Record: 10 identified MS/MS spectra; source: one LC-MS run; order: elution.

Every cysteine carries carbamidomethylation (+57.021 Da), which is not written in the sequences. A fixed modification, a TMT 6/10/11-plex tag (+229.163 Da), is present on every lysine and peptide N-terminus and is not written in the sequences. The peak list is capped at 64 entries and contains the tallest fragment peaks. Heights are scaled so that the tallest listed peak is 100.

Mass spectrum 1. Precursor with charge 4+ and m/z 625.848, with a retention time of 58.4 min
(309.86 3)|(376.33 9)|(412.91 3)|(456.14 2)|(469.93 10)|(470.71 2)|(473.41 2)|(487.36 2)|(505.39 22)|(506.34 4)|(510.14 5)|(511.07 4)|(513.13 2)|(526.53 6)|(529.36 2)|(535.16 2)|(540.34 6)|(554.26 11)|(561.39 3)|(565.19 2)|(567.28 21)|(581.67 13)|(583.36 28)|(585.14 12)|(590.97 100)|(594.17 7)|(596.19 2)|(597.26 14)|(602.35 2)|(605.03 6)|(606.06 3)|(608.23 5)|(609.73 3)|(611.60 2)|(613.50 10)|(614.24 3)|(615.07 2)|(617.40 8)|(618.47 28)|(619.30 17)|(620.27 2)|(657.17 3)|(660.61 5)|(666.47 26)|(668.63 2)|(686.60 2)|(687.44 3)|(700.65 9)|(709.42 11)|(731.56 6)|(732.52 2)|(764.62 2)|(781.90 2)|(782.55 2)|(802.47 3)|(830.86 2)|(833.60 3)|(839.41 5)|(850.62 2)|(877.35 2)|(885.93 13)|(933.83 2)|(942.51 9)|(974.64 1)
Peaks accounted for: 590.97 -> b14+++, 618.47 -> y3, 583.36 -> b8++, 666.47 -> b16+++, 505.39 -> y2, 567.28 -> b13+++, 885.93 -> b14++, 469.93 -> b6++, 376.33 -> y1, 700.65 -> b10++, 731.56 -> y4, 506.34 -> y2 iso1, 687.44 -> b4, 802.47 -> y5, 732.52 -> y4 iso1, 668.63 -> y10++, 764.62 -> b11++
Best candidate: EISQHNINPHQGNAILEK (99%)
Cleavages seen: 10 of 17
From protein: Sodium/hydrogen exchanger 9 (SLC9A9, Q8IVB4)
Position in protein: 109-126

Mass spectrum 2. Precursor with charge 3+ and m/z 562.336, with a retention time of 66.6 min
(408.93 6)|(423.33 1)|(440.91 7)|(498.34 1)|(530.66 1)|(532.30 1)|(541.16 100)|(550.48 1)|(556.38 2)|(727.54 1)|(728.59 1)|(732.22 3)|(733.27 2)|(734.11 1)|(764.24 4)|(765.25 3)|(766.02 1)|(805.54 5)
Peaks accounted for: 440.91 -> y3++, 805.54 -> b5
Best candidate: AFLEDM[Oxidation]KK (90%)
Cleavages seen: 1 of 7
From protein: THUMP domain-containing protein 1 (THUMPD1, Q9NXG2)
Position in protein: 171-178

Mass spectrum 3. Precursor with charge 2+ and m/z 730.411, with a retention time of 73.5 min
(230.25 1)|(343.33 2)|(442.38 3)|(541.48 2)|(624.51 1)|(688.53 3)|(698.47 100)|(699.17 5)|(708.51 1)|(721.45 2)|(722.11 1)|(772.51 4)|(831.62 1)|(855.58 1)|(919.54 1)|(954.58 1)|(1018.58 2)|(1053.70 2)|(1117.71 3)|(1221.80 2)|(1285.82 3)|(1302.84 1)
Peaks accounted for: 772.51 -> y8, 1285.82 -> b11, 688.53 -> b4, 1117.71 -> y11, 442.38 -> b2, 343.33 -> b1, 541.48 -> b3
Best candidate: IVVM[Oxidation]PGGGITDR (90%)
Cleavages seen: 5 of 11
From protein: Copper homeostasis protein cutC homolog (CUTC, Q9NTM9)
Position in protein: 196-207

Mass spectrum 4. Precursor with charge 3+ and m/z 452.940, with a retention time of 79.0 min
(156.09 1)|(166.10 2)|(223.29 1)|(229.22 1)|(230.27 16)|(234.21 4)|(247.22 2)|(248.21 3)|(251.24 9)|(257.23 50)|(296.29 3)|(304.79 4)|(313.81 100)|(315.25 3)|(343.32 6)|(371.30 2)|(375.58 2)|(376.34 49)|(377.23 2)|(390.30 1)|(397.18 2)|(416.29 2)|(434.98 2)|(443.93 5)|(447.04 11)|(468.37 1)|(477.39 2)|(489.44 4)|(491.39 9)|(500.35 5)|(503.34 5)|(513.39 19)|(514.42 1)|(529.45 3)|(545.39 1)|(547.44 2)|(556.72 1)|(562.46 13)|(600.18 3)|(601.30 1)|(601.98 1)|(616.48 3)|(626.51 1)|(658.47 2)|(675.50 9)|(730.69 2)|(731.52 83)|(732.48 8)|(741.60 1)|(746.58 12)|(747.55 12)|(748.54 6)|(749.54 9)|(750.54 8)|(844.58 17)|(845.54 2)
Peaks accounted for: 313.81 -> y3++, 731.52 -> b4, 257.23 -> y2++, 376.34 -> y1, 513.39 -> y2, 844.58 -> b5, 447.04 -> precursor-H2O+++, 491.39 -> b6++, 732.48 -> b4 iso1, 503.34 -> b2, 616.48 -> b3, 371.30 -> y4++, 377.23 -> y1 iso1, 845.54 -> b5 iso1, 514.42 -> y2 iso1
Best candidate: CLLDIHK (99%)
Cleavages seen: 5 of 6
From protein: Protein SHQ1 homolog (SHQ1, Q6PI26)
Position in protein: 361-367

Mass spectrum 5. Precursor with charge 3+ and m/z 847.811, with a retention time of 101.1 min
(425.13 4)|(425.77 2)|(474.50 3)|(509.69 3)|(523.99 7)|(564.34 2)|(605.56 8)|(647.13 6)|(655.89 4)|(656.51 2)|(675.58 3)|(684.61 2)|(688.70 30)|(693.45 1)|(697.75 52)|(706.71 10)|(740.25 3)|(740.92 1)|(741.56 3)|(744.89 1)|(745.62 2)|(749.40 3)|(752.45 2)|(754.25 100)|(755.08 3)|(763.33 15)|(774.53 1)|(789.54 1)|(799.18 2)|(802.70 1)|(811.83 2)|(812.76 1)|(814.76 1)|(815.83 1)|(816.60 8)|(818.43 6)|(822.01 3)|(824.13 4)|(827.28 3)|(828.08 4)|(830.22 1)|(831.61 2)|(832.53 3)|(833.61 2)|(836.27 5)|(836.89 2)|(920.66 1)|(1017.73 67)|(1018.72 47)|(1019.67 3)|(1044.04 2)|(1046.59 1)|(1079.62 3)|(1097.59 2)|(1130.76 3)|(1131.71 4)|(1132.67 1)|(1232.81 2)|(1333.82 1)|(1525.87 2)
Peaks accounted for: 754.25 -> b12-H2O++, 1017.73 -> y10, 697.75 -> b11-H2O++ or b11-NH3++, 1018.72 -> y10 iso1, 763.33 -> b12++, 706.71 -> b11++, 605.56 -> b9++, 523.99 -> b8++, 655.89 -> b10++, 832.53 -> y8-NH3, 474.50 -> b7++, 1130.76 -> y11, 833.61 -> y8-NH3 iso1
Best candidate: APANHQVVYTTLPAPPAQAPLR (90%)
Cleavages seen: 6 of 21
From protein: Activating transcription factor 7-interacting protein 1 (ATF7IP, Q6VMQ6)
Position in protein: 1056-1077

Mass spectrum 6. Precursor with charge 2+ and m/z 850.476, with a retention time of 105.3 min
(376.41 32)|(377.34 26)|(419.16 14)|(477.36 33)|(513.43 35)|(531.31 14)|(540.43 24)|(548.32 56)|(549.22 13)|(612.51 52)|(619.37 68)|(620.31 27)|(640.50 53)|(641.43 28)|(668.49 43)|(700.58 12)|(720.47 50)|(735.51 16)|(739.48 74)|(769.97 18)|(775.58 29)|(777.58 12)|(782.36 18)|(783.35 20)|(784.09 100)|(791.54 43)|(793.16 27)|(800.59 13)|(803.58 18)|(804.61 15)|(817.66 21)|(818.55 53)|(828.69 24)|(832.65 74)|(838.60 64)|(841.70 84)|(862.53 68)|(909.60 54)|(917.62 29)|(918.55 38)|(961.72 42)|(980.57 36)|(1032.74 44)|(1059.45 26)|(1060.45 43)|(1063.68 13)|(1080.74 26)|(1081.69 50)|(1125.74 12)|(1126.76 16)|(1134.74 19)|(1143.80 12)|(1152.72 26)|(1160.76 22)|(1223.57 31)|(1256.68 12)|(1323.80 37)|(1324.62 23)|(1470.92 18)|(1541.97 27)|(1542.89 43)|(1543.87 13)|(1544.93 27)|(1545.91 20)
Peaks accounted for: 784.09 -> b11++, 841.70 -> precursor-H2O++, 739.48 -> b4, 862.53 -> y7, 619.37 -> y4, 838.60 -> b5, 548.32 -> y3, 909.60 -> b6, 640.50 -> a3, 1081.69 -> b8, 720.47 -> y5, 1032.74 -> y9, 668.49 -> b3, 791.54 -> y6, 961.72 -> y8, 1323.80 -> y11, 980.57 -> b7, 620.31 -> y4 iso1, 377.34 -> b1, 1152.72 -> b9, 540.43 -> b2, 1324.62 -> y11 iso1, 1160.76 -> y10, 1134.74 -> b9-H2O, 531.31 -> y3-NH3, 549.22 -> y3 iso1, 1063.68 -> b8-H2O, 1143.80 -> y10-NH3
Best candidate: FYQAVAATAGKD (99%)
Cleavages seen: 10 of 11
From protein: Uncharacterized protein C14orf119 (C14orf119, Q9NWQ9)
Position in protein: 129-140

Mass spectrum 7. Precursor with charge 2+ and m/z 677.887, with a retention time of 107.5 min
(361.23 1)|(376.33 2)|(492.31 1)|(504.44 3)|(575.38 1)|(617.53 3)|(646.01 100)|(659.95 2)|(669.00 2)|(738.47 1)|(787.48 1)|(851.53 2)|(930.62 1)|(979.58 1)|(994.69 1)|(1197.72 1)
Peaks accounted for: 504.44 -> y3, 617.53 -> y4, 669.00 -> precursor-H2O++, 376.33 -> y1, 851.53 -> b5, 738.47 -> b4, 979.58 -> b7, 492.31 -> b2
Best candidate: MMM[Oxidation]VLGAK (85%); MM[Oxidation]MVLGAK (5%)
The doubt is over which residue is modified.
Cleavages seen: 4 of 7
From protein: Chromodomain-helicase-DNA-binding protein 4 (CHD4, Q14839)
Position in protein: 201-208

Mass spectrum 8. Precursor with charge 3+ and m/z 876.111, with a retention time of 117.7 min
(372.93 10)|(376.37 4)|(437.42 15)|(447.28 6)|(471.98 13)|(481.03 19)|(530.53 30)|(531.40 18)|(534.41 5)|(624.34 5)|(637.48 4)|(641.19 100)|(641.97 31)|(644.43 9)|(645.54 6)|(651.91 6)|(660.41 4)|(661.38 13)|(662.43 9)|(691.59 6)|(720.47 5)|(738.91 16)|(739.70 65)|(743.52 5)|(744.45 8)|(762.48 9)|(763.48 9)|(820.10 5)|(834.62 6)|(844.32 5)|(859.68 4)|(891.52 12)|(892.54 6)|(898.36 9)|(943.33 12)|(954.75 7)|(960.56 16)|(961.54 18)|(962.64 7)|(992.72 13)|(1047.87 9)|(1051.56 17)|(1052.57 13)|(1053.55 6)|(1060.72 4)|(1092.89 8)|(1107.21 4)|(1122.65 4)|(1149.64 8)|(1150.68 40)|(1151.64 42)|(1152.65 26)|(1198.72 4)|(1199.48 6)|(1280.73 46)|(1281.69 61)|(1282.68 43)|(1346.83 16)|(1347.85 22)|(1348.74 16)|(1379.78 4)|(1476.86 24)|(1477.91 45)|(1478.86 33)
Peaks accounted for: 641.19 -> y12++, 1280.73 -> y12, 1150.68 -> b8, 530.53 -> b3, 1476.86 -> y14, 1051.56 -> b7, 1346.83 -> b10, 738.91 -> y14++, 661.38 -> b4, 1052.57 -> b7 iso1, 891.52 -> b6, 644.43 -> y6, 762.48 -> b5, 744.45 -> b5-H2O, 892.54 -> b6 iso1, 743.52 -> y7, 1379.78 -> y13, 1122.65 -> a8, 859.68 -> y16-H2O++
Best candidate: SVNMTECVPVPSSEHVAEIVGR (90%)
Cleavages seen: 10 of 21

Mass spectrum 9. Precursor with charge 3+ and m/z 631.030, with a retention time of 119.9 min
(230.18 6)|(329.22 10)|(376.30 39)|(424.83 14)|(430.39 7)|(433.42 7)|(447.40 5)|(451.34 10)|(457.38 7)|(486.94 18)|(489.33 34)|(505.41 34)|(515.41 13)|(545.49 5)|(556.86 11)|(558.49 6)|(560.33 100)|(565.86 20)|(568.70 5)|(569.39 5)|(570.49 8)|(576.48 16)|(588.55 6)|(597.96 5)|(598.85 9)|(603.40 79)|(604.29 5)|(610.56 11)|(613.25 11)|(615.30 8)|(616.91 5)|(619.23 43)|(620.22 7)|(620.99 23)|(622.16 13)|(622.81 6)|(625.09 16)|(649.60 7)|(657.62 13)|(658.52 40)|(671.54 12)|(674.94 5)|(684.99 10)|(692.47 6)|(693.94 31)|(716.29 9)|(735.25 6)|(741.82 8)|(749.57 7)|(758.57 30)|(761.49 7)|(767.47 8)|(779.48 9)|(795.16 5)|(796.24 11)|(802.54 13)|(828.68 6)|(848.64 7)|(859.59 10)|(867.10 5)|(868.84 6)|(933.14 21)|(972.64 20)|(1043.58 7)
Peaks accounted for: 658.52 -> b11++, 376.30 -> y1, 505.41 -> y2, 693.94 -> b12++, 758.57 -> b13++, 620.99 -> b10-H2O++, 565.86 -> b9++, 972.64 -> b7, 486.94 -> b7++, 576.48 -> y3, 625.09 -> precursor-H2O+++, 515.41 -> b8++, 802.54 -> b5, 671.54 -> b4, 556.86 -> b9-H2O++, 451.34 -> y7-H2O++, 684.99 -> b12-H2O++, 859.59 -> b6, 749.57 -> b13-H2O++, 761.49 -> y5, 649.60 -> b11-H2O++, 545.49 -> y9++
Best candidate: NTLIMGLGTQGAEK (99%)
Cleavages seen: 9 of 13
From protein: E3 ubiquitin-protein ligase MIB1 (MIB1, Q86YT6)
Position in protein: 736-749

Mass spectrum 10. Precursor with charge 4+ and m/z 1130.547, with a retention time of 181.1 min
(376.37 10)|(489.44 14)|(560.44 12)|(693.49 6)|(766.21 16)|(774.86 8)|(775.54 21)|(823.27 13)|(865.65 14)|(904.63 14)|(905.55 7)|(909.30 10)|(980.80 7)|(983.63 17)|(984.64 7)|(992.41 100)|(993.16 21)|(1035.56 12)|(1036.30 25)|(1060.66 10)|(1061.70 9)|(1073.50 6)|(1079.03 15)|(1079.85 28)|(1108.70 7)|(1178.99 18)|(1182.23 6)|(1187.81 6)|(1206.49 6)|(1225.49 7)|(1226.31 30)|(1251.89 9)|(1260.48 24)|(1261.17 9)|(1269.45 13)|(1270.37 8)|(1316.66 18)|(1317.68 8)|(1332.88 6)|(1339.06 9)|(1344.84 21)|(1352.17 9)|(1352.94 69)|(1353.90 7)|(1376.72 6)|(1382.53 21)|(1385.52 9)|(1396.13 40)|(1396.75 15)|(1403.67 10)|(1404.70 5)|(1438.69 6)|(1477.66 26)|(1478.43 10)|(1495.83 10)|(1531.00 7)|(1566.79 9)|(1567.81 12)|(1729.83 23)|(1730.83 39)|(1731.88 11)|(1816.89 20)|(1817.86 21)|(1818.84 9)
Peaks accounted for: 992.41 -> y18++, 1396.13 -> y26++, 1477.66 -> y27++, 1260.48 -> y23++, 1729.83 -> b12, 775.54 -> y5, 1817.86 -> b13 iso1, 1816.89 -> b13, 1178.99 -> y22++, 1316.66 -> b9, 983.63 -> b6, 766.21 -> y13++, 1079.03 -> y20++, 865.65 -> b12++, 489.44 -> y2, 904.63 -> y6, 823.27 -> y14++, 1269.45 -> b20++, 560.44 -> y3, 1035.56 -> y19++, 1403.67 -> b10, 1060.66 -> y8, 376.37 -> y1, 1352.17 -> y25++, 1566.79 -> b11, 905.55 -> y6 iso1, 984.64 -> b6 iso1, 1225.49 -> b19++, 1531.00 -> y13, 1187.81 -> b8, 1182.23 -> b18++, 1404.70 -> b10 iso1
Best candidate: DSPYYQGFESYYSPSYAQSSPGALNPSSQAGVESQALK (99%)
Cleavages seen: 20 of 37
From protein: Zinc finger protein 609 (ZNF609, O15014)
Position in protein: 888-925

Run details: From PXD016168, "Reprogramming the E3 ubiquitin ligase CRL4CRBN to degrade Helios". Species: Homo sapiens. The peptides come from proteins digested with trypsin. The instrument in this experiment was Orbitrap Fusion Lumos; ions were fragmented by CID. Fragment tolerance: 0.5 m/z.